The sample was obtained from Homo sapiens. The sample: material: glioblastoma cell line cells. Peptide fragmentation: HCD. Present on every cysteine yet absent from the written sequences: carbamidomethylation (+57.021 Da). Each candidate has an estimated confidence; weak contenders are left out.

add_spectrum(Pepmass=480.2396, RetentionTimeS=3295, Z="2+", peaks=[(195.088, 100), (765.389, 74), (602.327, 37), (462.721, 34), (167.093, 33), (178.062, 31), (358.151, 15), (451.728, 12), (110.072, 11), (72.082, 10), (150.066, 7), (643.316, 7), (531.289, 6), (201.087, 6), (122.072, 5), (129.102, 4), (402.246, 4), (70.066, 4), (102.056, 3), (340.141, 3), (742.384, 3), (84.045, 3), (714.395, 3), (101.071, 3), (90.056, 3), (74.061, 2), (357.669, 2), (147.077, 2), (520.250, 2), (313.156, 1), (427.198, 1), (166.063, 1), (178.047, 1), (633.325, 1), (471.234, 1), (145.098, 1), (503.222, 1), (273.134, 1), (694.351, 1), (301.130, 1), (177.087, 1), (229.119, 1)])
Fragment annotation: y1+ +A 90.056 | y2+ +G 147.077 | y4+ +RV 402.246 | y5+ +E 531.289 | y6+ +A 602.327 | y7+ +Y 765.389 | y8++ +H 451.728 | b2+ +GH 195.088 | b3+ +Y 358.151 | b6++ +AER 357.669 | b3-H2O+ 340.141 | b8-NH3++ 427.198 | a2+ 167.093 | prec-H2O++ 471.234 | int. AE 201.087 | int. HY-CO 273.134 | int. HY 301.130 | int. YAER 520.250 | imm(V) 72.082 | imm(E-H2O) 84.045 | imm(E) 102.056 | imm(H) 110.072
Possible identities: {"GHYAERVGA": "very strong"}
Molecular formula: C41H62N14O13; Theoretical neutral mass: 958.4621 Da; Share of listed intensity explained: 74%; Cleavages seen: 8 of 8; Protein match: Histone H2AX (H2AX, P16104); Location: 38-46; Taxon: Homo sapiens; Measured neutral mass: 958.465 Da; Residues whose order the peaks leave open: none